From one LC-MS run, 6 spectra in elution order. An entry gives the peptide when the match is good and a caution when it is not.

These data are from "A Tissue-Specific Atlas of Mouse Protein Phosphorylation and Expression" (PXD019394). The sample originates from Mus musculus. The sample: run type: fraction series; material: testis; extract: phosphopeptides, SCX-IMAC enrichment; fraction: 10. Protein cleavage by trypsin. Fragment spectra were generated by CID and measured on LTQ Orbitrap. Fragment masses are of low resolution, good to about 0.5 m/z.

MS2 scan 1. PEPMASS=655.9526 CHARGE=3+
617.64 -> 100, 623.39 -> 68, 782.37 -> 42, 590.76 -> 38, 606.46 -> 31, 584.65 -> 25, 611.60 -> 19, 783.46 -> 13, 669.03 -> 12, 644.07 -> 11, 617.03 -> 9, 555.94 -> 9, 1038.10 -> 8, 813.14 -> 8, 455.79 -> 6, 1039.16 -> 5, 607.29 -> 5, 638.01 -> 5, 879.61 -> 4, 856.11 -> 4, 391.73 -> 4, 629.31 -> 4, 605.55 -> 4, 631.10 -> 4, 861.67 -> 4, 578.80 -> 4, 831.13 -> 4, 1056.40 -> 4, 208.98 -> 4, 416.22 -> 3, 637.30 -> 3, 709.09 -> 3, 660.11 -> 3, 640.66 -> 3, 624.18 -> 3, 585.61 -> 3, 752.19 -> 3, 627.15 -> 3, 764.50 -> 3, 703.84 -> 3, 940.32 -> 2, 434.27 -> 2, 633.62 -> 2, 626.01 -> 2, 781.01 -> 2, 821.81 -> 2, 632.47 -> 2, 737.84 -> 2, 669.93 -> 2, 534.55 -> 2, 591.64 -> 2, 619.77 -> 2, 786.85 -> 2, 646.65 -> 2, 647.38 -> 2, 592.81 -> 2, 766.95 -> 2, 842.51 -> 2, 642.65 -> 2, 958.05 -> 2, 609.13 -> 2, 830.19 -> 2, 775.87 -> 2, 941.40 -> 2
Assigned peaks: 416.22 [y4], 782.37 [y8], 391.73 [y8²⁺], 555.94 [y11²⁺ +SLK], 669.03 [y13²⁺ +PE], 879.61 [y16²⁺ +SS[+79.9663]S[+79.9663]], 208.98 [b2 +HA], 856.11 [b7], 1056.40 [b9 +SL], 611.60 [y12-H2O²⁺], 629.31 [b6-H3PO4], 709.09 [b6-H2O], 584.65 [b10-NH3²⁺ or y6], 623.39 [precursor-H3PO4³⁺], 783.46 [y8 isotope]
Top candidate: HASS[+79.9663]S[+79.9663]PESLKPTPAPGSR
Assignment confidence: 0.75
Other possibilities: HAS[+79.9663]SS[+79.9663]PESLKPTPAPGSR (confidence 0.20)
Protein's organism: Mus musculus

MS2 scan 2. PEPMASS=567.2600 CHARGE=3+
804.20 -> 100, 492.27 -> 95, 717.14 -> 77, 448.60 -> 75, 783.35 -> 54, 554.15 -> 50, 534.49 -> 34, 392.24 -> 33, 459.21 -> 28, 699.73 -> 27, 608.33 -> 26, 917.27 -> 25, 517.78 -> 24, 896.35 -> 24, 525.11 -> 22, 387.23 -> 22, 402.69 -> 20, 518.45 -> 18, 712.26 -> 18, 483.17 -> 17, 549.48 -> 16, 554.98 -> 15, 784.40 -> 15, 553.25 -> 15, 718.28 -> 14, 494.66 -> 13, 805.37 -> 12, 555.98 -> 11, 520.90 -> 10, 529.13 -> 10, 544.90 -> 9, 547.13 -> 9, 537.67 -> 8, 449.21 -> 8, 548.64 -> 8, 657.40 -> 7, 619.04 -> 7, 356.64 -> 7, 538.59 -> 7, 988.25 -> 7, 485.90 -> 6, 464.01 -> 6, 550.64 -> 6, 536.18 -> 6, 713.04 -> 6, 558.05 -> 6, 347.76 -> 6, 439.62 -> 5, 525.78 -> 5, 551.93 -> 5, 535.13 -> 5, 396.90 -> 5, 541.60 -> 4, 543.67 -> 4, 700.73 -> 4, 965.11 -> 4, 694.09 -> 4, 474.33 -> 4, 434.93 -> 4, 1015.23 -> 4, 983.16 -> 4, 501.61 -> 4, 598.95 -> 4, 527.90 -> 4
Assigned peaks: 387.23 [y3 +PDR], 554.15 [y4 +S[+79.9663]], 717.14 [y5 +Y], 804.20 [y6 +S], 402.69 [y6²⁺], 917.27 [y7 +I], 459.21 [y7²⁺], 988.25 [y8 +A], 494.66 [y8²⁺], 712.26 [b7], 356.64 [b7²⁺], 783.35 [b8 +A], 392.24 [b8²⁺], 896.35 [b9 +I], 448.60 [b9²⁺], 492.27 [b10²⁺ +S], 483.17 [b10-H2O²⁺], 608.33 [b12-H3PO4²⁺], 534.49 [precursor-H3PO4³⁺], 554.98 [y4 isotope], 718.28 [y5 isotope], 784.40 [b8 isotope], 805.37 [y6 isotope]
Top candidate: HLSSSTVAISYS[+79.9663]PDR
Assignment confidence: 0.85
Elemental formula: C69H111N20O28P
Error: -1.9 ppm
Explained intensity: 70%
Backbone bonds with an ion: 6 of 14
Protein's organism: Mus musculus

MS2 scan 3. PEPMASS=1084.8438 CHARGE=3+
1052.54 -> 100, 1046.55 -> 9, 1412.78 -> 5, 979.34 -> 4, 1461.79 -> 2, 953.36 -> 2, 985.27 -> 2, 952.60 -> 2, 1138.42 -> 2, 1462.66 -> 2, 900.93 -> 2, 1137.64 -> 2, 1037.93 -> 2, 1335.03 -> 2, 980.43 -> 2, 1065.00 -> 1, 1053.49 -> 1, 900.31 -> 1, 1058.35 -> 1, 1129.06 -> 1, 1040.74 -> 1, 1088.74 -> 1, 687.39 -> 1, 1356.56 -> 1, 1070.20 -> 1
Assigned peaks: 985.27 [y26³⁺], 1461.79 [b27²⁺], 1412.78 [b27-H3PO4²⁺], 1052.54 [precursor-H3PO4³⁺]
Top candidate: [+42.0106]-AADVSVTHRPPLS[+79.9663]PEAEAEAETPETVDRR
Assignment confidence: 0.65
Other possibilities: [+42.0106]-AADVSVTHRPPLSPEAEAEAET[+79.9663]PETVDRR (confidence 0.15); [+42.0106]-AADVSVTHRPPLSPEAEAEAETPET[+79.9663]VDRR (confidence 0.05)
Protein's organism: Mus musculus

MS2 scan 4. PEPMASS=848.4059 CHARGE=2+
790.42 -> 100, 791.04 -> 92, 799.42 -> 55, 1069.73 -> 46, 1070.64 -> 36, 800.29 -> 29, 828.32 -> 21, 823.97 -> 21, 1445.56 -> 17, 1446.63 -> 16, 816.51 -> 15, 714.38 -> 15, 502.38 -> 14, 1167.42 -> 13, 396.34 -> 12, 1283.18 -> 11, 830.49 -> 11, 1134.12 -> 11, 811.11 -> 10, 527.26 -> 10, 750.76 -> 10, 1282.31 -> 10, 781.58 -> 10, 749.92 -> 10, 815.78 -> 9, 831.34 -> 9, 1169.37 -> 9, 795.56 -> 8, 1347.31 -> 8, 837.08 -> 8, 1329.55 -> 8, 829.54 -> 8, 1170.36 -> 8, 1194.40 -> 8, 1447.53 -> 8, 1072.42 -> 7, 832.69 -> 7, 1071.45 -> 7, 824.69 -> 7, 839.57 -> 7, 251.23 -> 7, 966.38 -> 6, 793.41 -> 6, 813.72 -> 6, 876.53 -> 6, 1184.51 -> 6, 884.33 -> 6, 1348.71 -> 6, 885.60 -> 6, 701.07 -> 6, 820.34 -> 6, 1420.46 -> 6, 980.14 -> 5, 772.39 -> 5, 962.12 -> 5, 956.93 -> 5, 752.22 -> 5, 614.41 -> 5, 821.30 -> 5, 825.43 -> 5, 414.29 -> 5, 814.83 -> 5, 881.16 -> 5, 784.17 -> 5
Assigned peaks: 502.38 [y4], 714.38 [y6 +PD], 828.32 [y7 +N], 1169.37 [y10 +SSS[+79.9663]], 1282.31 [y11 +I], 1445.56 [y12 +Y], 251.23 [b2 +HL], 414.29 [b3 +Y], 527.26 [b4 +I], 614.41 [b5 +S], 1194.40 [b10], 1420.46 [b12 +LI], 1184.51 [y11-H3PO4], 884.33 [b8-H3PO4], 799.42 [precursor-H3PO4²⁺], 839.57 [precursor-H2O²⁺], 1170.36 [y10 isotope], 1446.63 [y12 isotope]
Top candidate: HLYISSS[+79.9663]NPDLITR
Assignment confidence: 0.65
Other possibilities: HLYISS[+79.9663]SNPDLITR (confidence 0.30)
Protein's organism: Mus musculus

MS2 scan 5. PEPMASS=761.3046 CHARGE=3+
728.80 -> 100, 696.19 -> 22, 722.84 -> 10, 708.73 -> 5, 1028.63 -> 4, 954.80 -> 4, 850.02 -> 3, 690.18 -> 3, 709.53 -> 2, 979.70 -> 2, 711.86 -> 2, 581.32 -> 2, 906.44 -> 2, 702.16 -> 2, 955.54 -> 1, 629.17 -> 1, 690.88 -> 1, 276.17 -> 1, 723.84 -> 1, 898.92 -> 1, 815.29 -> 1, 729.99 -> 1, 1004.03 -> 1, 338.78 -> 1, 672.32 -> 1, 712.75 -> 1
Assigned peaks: none
Top candidate: not identified

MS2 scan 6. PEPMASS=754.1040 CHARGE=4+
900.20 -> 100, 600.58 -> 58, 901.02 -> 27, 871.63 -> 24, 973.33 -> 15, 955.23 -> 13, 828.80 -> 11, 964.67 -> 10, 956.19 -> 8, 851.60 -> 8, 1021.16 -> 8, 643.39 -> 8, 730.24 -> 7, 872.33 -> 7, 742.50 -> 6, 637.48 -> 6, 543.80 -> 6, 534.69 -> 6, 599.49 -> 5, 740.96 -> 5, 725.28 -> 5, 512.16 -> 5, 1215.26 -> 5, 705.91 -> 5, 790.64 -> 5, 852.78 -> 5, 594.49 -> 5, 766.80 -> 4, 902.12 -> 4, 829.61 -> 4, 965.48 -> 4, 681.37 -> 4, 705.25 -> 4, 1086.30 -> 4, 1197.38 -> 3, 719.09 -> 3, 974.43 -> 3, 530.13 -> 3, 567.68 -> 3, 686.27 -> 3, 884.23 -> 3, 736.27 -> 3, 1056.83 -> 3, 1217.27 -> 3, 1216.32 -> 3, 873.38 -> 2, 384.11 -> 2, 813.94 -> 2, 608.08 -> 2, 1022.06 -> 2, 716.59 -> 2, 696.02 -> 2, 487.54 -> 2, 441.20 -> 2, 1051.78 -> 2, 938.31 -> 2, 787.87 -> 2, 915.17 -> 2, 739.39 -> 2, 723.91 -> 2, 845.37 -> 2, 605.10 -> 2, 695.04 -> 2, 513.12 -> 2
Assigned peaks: 900.20 [y15²⁺], 600.58 [y15³⁺], 964.67 [y16²⁺ +E], 1021.16 [y17²⁺ +L], 828.80 [y22³⁺], 871.63 [y24³⁺ +GA], 973.33 [b11], 384.11 [b4-H2O], 441.20 [b5-H2O], 974.43 [b11 isotope]
Top candidate: EGSQGADADAALEPEYRPVS[+79.9663]PLPEIGHK
Assignment confidence: 0.85
Other possibilities: EGSQGADADAALEPEY[+79.9663]RPVSPLPEIGHK (confidence 0.05)
Elemental formula: C127H198N35O48P
Error: +0.1 ppm
Explained intensity: 50%
Backbone bonds with an ion: 5 of 27
Protein's organism: Mus musculus